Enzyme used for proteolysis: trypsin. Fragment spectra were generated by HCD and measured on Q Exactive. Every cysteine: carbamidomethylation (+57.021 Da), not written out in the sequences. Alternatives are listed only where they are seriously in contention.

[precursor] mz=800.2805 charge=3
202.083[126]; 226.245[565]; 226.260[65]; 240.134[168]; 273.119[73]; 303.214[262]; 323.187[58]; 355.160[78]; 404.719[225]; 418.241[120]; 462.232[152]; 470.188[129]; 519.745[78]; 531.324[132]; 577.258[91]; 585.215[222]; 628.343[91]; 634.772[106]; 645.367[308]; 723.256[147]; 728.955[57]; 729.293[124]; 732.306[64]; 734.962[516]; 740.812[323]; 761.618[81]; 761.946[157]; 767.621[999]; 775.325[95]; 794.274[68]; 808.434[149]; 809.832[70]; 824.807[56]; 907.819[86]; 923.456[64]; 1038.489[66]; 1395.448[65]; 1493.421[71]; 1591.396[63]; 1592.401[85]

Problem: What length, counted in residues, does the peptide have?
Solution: 19 amino acid residues.

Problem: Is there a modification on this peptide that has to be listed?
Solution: Yes, it is modified: cyclisation to pyroglutamate on the N-terminus, phosphorylation on S6 and phosphorylation on S7.

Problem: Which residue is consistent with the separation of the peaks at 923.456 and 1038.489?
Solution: Subtraction gives 115.033, which matches the residue mass of aspartate (D) (115.027).

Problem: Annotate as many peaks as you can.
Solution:
303.21 → y2 +RK
418.24 → y3 +D
531.32 → y4 +I
645.37 → y5 +N
323.19 → y5++
808.43 → y6 +Y
404.72 → y6++
923.46 → y7 +D
462.23 → y7++
1038.49 → y8 +D
519.75 → y8++
577.26 → y9++ +D
634.77 → y10++ +D
740.81 → y12++ +PD
907.82 → y14++ +S(+79.97)S(+79.97)
240.13 → b2 +(-17.03)-QK
355.16 → b3 +D
470.19 → b4 +D
585.22 → b5 +D
1591.40 → b13
628.34 → y5-NH3
732.31 → y12-NH3++
775.33 → y13-H3PO4++
1493.42 → b13-H3PO4
767.62 → precursor-H3PO4+++
794.27 → precursor-H2O+++
1592.40 → b13 M+1

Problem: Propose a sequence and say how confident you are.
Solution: (-17.03)-QKDDDS(+79.97)S(+79.97)PDDDDDYNIDRK (almost certain, 99%)

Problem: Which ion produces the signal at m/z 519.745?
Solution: mz=519.745; ion=y8++; description=the last 8 residues (DDYNIDRK), charge 2+